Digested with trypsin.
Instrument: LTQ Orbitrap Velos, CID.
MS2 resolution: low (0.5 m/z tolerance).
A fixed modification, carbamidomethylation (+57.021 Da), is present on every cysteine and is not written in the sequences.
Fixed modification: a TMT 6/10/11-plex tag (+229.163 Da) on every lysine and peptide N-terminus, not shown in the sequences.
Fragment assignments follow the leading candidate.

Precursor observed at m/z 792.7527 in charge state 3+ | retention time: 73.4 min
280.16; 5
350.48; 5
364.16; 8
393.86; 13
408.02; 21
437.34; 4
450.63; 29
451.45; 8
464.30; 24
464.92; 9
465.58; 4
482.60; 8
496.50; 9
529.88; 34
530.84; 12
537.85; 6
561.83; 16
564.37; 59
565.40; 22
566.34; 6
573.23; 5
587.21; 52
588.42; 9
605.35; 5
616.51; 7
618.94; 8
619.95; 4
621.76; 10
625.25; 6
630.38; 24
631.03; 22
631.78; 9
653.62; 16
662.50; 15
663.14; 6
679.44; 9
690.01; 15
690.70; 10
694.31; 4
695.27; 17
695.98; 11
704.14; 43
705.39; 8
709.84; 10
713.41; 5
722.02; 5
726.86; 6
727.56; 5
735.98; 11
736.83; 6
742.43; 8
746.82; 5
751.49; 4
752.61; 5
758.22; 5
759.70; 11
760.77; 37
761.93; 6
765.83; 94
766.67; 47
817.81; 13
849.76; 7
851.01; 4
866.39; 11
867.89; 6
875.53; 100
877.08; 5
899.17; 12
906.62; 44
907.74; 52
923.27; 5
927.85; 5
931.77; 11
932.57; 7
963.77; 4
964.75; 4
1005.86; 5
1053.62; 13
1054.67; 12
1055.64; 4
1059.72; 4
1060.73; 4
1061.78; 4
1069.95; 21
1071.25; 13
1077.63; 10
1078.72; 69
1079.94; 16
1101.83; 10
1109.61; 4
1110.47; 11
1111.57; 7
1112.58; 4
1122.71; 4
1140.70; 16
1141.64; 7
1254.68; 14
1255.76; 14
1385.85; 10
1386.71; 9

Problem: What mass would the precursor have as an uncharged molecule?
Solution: Take the m/z, subtract 1.00728, multiply what remains by 3, and you get 2375.236 Da.

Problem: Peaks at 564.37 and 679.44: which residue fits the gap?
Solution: It works out to 115.07, which fits aspartate (D) (residue mass 115.03).

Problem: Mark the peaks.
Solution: y4 (564.37) | b1 (587.21) | y7 (906.62) | y4 iso1 (565.40) | y9 (1140.70) | b8-H2O^2 (653.62) | b6^2 or y9-H2O^2 (561.83) | b8^2 (662.50) | y10 (1254.68) | y8 (1053.62) | b9^2 (735.98) | y11 (1385.85) | b15^2 (1101.83) | y5 (679.44) | y11 iso1 (1386.71) | b5^2 (496.50) | b7^2 or y10-H2O^2 (618.94) | y9 iso1 (1141.64) | a2 (616.51) | b11^2 (849.76) | b6 (1122.71)

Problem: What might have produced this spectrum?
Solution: KGM[Oxidation]SIMNSFINDIFER [0.85]; else KGMSIM[Oxidation]NSFINDIFER [0.15]

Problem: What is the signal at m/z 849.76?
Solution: For m/z 849.76, the assignment is b11^2: the first 11 residues (KGMSIMNSFIN), charge 2+.